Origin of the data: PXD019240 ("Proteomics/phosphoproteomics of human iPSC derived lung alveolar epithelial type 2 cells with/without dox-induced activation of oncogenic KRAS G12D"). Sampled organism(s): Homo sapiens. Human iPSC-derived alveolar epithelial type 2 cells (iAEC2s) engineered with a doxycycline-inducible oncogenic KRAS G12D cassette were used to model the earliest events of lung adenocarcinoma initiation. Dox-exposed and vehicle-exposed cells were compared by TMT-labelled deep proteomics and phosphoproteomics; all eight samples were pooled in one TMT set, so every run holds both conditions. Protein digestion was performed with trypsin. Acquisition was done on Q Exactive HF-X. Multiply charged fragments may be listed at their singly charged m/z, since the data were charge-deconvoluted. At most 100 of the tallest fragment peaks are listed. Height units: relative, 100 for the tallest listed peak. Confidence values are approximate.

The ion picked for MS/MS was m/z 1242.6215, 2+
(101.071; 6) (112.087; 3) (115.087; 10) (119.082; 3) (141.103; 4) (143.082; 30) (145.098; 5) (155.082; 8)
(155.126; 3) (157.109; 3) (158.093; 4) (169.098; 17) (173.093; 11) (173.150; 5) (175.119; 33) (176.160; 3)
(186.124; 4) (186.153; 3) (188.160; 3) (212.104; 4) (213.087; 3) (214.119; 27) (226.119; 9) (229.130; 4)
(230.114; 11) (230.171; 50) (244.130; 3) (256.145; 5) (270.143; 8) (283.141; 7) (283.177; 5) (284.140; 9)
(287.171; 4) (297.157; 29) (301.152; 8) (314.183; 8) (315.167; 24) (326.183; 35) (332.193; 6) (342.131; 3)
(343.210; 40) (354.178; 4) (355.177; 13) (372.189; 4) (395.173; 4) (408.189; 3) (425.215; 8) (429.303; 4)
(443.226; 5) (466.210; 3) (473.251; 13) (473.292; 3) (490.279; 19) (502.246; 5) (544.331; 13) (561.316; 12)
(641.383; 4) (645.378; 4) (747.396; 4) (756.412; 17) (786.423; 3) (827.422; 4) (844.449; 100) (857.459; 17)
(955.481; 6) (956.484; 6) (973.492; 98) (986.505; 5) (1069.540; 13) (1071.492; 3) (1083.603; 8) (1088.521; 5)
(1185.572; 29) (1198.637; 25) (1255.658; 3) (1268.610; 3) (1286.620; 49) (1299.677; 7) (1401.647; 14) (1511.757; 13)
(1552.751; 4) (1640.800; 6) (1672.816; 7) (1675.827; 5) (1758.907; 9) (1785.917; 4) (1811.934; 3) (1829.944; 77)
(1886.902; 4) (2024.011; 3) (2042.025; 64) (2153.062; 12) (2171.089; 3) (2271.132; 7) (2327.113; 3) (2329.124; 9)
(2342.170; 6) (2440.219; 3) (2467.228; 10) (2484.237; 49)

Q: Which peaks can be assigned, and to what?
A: 175.119 -> y1 +R, 343.210 -> y3 +PA, 490.279 -> y4 +F, 561.316 -> y5 +A, 747.396 -> y6 +W, 844.449 -> y7 +P, 973.492 -> y8 +E, 1088.521 -> y9 +D, 1185.572 -> y10 +P, 1286.620 -> y11 +T, 1401.647 -> y12 +D, 1758.907 -> y13 +K[TMT6plex], 1829.944 -> y14 +A, 2042.025 -> y16 +PD, 2271.132 -> y18 +TQ, 2342.170 -> y19 +A, 143.082 -> b2 +AA, 214.119 -> b3 +A, 315.167 -> b4 +T, 443.226 -> b5 +Q, 1083.603 -> b9, 1198.637 -> b10 +D, 1299.677 -> b11 +T, 1511.757 -> b13 +PD, 1640.800 -> b14 +E, 157.109 -> y1-H2O, 158.093 -> y1-NH3, 229.130 -> y2-NH3, 326.183 -> y3-NH3, 473.251 -> y4-NH3, 827.422 -> y7-NH3, 955.481 -> y8-H2O, 1071.492 -> y9-NH3, 1268.610 -> y11-H2O, 1811.934 -> y14-H2O, 2024.011 -> y16-H2O, 2153.062 -> y17-NH3, 297.157 -> b4-H2O, 425.215 -> b5-H2O, 115.087 -> a2, 186.124 -> a3, 287.171 -> a4, 2484.237 -> parent, 141.103 -> int(PA-CO), 145.098 -> int(AT-CO), 155.082 -> int(AT-H2O), 169.098 -> int(PA), 173.093 -> int(AT), 212.104 -> int(TQ-H2O), 213.087 -> int(PD), 226.119 -> int(QP), 230.114 -> int(TQ), 244.130 -> int(AAT), 256.145 -> int(PW-CO), 283.141 -> int(ATQ-H2O), 284.140 -> int(PW), 301.152 -> int(ATQ), 342.131 -> int(PDE), 355.177 -> int(PWA), 372.189 -> int(AATQ), 429.303 -> int(AK[TMT6plex]), 473.292 -> int(K[TMT6plex]D), 502.246 -> int(PWAF), 544.331 -> int(DAK[TMT6plex]), 641.383 -> int(PDAK[TMT6plex]), 645.378 -> int(AK[TMT6plex]DT), 756.412 -> int(PDAK[TMT6plex]D), 857.459 -> int(PDAK[TMT6plex]DT), 101.071 -> immonium Q, 112.087 -> immonium R-NH3, 230.171 -> whole tag, 956.484 -> y8-H2O iso1

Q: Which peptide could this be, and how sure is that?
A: AAATQPDAK[TMT6plex]DTPDEPWAFPAR
Confidence in the match: very strong

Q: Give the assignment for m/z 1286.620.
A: Peak at m/z 1286.620, assigned y11: the last 11 residues (TPDEPWAFPAR), charge 1+.

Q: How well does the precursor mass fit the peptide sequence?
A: 0.0 ppm, based on a calculated m/z of 1242.6215.